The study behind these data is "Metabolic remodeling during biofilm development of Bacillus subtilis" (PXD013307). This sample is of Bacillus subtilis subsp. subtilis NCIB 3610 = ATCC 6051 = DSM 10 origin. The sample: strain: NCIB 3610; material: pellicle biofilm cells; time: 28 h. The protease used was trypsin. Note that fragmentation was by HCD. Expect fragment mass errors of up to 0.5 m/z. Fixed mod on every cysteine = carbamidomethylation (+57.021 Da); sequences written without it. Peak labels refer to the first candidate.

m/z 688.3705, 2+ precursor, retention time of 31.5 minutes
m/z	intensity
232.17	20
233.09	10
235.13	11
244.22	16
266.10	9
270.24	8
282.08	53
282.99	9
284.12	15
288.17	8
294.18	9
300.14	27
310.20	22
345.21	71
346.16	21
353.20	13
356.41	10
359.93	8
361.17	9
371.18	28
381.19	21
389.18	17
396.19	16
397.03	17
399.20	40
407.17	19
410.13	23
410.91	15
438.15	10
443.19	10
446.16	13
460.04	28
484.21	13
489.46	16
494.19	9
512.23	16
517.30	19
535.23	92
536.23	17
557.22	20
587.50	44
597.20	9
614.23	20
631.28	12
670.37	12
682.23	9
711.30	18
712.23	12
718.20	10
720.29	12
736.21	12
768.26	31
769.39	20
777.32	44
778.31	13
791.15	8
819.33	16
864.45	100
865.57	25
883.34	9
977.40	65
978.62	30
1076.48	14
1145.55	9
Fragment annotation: y2 284.12 | y4 438.15 | y5 535.23 | y7 720.29 | y8 777.32 | y8^2 389.18 | y9 864.45 | y10 977.40 | y11 1076.48 | y12^2 587.50 | b3 300.14 | b4 399.20 | b5 512.23 | y2-H2O 266.10 | y5-H2O 517.30 | b3-H2O 282.08 | b5-H2O 494.19 | a4 371.18 | a5 484.21 | y3 or b4-H2O 381.19 | y5 isotope 536.23 | y8 isotope 778.31 | y9 isotope 865.57
Top candidate: DSPVLSGGKPGPHK
ID confidence: 0.99
Mods: none; Precursor mass error: +0.6 ppm; Share of listed intensity explained: 52%; Bonds covered: 9 of 13; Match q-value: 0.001; Protein: Cysteine synthase (cysK, P37887); Protein positions: 207-220; Species: Bacillus subtilis; Observed mass: 1374.726 Da